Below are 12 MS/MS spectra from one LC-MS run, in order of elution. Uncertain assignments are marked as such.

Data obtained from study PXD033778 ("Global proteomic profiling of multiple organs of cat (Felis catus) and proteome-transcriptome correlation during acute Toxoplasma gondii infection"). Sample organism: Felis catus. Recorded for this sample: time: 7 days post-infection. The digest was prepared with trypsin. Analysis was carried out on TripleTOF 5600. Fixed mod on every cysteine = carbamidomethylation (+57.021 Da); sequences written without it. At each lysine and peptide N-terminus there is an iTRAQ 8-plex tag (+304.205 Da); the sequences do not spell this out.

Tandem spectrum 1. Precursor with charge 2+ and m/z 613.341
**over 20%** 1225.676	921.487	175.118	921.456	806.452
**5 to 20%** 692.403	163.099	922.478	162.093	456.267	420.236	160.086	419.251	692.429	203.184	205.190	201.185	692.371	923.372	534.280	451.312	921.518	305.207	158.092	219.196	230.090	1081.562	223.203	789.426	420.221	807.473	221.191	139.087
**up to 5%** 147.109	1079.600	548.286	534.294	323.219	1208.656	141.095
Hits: {"NDGTFLVR": "strong, 90%"}
Share of listed intensity explained: 37%
Taxon: Felis catus
Peak identities: 158.092 (y1-NH3); 175.118 (y1); 419.251 (b1); 534.280 (b2); 692.403 (y6); 789.426 (y7-H2O); 1225.676 (p)

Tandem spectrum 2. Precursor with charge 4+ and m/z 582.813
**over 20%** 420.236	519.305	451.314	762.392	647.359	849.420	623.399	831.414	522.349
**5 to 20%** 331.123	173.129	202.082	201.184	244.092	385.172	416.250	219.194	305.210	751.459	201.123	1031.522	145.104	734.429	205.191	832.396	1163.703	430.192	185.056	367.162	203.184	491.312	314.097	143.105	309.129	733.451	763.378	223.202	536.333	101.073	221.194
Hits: {"DVQDSVTVSNEVQTAK": "very strong, 99%"}
Share of listed intensity explained: 76%
Taxon: Felis catus
Peak identities: 173.129 (int. VT-CO); 201.123 (int. VT); 202.082 (int. SN); 244.092 (int. QD); 305.210 (whole tag); 331.123 (int. QDS); 420.236 (b1); 430.192 (int. VQDS); 451.314 (y1); 491.312 (a2); 519.305 (b2); 522.349 (y2); 623.399 (y3); 647.359 (b3); 733.451 (y4-H2O); 734.429 (y4-NH3); 751.459 (y4); 762.392 (b4); 831.414 (b5-H2O); 832.396 (b5-NH3); 849.420 (b5); 1031.522 (b7-H2O)

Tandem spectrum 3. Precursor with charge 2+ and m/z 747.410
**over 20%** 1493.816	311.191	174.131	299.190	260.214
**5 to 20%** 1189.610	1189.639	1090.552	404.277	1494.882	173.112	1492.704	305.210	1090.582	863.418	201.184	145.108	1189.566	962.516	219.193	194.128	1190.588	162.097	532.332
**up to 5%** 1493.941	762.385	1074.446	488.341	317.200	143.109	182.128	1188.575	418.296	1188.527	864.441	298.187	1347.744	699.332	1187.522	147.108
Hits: {"VQVTQATWTR": "strong, 90%"}
Share of listed intensity explained: 27%
Peak identities: 305.210 (whole tag); 404.277 (b1); 532.332 (b2); 762.385 (y6); 863.418 (y7); 1090.552 (y9); 1493.816 (p)

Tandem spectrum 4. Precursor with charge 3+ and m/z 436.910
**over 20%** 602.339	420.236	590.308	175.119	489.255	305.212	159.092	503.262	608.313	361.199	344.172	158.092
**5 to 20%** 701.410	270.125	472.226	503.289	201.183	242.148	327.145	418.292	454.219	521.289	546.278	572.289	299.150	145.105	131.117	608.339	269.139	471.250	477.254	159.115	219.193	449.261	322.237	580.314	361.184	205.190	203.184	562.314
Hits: {"DTSVLQWR": "very strong, 99%"}
Share of listed intensity explained: 70%
Taxon: Felis catus
Peak identities: 158.092 (y1-NH3); 159.092 (immonium W); 175.119 (y1); 242.148 (int. LQ); 305.212 (whole tag); 344.172 (y2-NH3); 361.199 (y2); 420.236 (b1); 472.226 (y3-NH3); 489.255 (y3); 521.289 (b2); 580.314 (a3); 590.308 (b3-H2O); 602.339 (y4); 608.313 (b3); 701.410 (y5)

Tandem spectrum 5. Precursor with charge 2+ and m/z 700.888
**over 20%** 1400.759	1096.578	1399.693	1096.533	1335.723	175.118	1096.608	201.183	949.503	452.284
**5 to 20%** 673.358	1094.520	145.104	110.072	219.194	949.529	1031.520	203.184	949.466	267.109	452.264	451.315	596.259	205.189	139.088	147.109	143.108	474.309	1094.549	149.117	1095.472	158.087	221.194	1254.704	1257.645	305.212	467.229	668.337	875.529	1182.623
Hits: {"FYLGGPTSVR": "strong, 90%"}
Share of listed intensity explained: 14%
Taxon: Felis catus
Peak identities: 175.118 (y1); 305.212 (whole tag); 452.284 (b1); 673.358 (y7); 949.503 (y9)

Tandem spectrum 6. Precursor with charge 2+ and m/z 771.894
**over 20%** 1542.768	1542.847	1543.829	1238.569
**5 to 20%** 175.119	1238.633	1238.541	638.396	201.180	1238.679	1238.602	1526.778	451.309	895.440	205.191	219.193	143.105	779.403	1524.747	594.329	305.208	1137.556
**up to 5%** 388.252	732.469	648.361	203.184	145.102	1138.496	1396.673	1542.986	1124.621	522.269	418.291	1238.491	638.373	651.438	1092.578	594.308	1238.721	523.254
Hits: {"TNQMLEAFER": "strong, 90%"}
Share of listed intensity explained: 12%
Taxon: Felis catus
Peak identities: 175.119 (y1); 522.269 (y4); 648.361 (b3); 779.403 (b4); 895.440 (y7); 1092.578 (b7); 1137.556 (y9)

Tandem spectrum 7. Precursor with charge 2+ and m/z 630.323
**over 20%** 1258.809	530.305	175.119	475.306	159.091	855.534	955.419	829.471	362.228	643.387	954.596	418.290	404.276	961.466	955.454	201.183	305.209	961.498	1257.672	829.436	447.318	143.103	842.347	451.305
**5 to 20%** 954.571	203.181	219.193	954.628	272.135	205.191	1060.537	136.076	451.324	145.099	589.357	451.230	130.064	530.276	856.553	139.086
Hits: {"IMMEFER": "moderate, 65%"}
Peak identities: 175.119 (y1); 418.290 (b1); 451.230 (y3); 842.347 (y6)

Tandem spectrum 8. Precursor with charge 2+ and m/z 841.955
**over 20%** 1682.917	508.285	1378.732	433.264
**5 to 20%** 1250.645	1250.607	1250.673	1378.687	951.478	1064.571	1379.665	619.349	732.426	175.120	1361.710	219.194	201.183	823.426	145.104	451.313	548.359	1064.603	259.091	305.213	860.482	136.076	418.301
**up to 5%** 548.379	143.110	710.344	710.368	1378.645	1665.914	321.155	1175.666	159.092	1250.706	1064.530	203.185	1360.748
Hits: {"QWIQISDAVYR": "very strong, 99%"}
Share of listed intensity explained: 59%
Taxon: Felis catus
Peak identities: 136.076 (immonium Y); 159.092 (immonium W); 175.120 (y1); 305.213 (whole tag); 321.155 (y2-NH3); 433.264 (b1); 508.285 (y4); 619.349 (b2); 710.344 (y6); 732.426 (b3); 823.426 (y7); 860.482 (b4); 951.478 (y8); 1064.571 (y9); 1250.645 (y10); 1682.917 (p)

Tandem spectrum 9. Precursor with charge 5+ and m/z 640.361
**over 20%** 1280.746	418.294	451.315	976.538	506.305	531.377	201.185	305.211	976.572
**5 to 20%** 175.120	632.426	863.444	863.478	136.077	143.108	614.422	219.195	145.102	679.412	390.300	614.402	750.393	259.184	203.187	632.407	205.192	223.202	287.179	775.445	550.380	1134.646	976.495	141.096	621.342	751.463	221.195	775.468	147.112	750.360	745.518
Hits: {"IITITGTQDQIQNAQYLLQNSVK": "strong, 90%"}
Share of listed intensity explained: 35%
Taxon: Felis catus
Peak identities: 136.077 (immonium Y); 305.211 (whole tag); 390.300 (a1); 418.294 (b1); 451.315 (y1); 531.377 (b2); 550.380 (y2); 614.422 (b3-H2O); 632.426 (b3); 745.518 (b4); 751.463 (y4)

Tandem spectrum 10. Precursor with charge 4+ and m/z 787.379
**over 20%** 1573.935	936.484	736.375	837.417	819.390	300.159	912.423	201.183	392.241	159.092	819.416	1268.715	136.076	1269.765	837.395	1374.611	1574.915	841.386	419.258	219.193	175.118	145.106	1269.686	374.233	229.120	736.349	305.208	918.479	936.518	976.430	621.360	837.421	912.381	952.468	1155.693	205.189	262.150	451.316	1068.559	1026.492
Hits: {"STQDTVM(ox)ALDALSAYWIASHTMEER": "weak, 60%", "STQDTVMALDALSAYWIASHTM(ox)EER": "very weak, 25%"}
Too few site-determining ions to place the modification firmly.
Taxon: Felis catus
Peak identities for the leading candidate: 136.076 (immonium Y); 159.092 (immonium W); 175.118 (y1); 392.241 (b1); 736.375 (b4); 819.416 (b5-H2O); 837.421 (b5); 918.479 (b6-H2O); 936.484 (b6)

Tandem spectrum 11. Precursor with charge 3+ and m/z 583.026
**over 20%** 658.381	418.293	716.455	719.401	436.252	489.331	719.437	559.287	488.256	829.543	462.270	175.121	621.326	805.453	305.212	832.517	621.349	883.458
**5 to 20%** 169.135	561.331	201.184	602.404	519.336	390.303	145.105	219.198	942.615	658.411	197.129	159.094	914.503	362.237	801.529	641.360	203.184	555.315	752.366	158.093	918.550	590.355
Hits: {"IALGGLLFPVSSLR": "very strong, 99%"}
Share of listed intensity explained: 53%
Taxon: Felis catus
Peak identities: 158.093 (y1-NH3); 175.121 (y1); 197.129 (int. PV); 305.212 (whole tag); 390.303 (a1); 418.293 (b1); 462.270 (y4); 489.331 (b2); 561.331 (y5); 602.404 (b3); 641.360 (y6-NH3); 658.381 (y6); 716.455 (b5); 805.453 (y7); 829.543 (b6); 918.550 (y8); 942.615 (b7)

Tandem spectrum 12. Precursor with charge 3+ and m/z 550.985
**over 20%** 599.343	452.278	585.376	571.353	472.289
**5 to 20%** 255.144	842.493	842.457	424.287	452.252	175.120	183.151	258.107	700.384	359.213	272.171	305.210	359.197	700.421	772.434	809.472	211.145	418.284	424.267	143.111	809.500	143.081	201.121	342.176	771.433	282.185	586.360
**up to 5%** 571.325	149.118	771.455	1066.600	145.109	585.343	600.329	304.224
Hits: {"FFPLAADLLSPR": "very strong, 99%"}
Share of listed intensity explained: 74%
Taxon: Felis catus
Peak identities: 143.081 (int. AA); 175.120 (y1); 183.151 (int. PL-CO); 201.121 (int. LS); 211.145 (int. PL); 255.144 (y2-NH3); 258.107 (int. AAD); 272.171 (y2); 305.210 (whole tag); 342.176 (y3-NH3); 359.197 (y3); 424.287 (a1); 452.278 (b1); 472.289 (y4); 571.353 (a2); 585.376 (y5); 599.343 (b2); 771.433 (y7); 809.500 (b4); 842.457 (y8); 1066.600 (b7)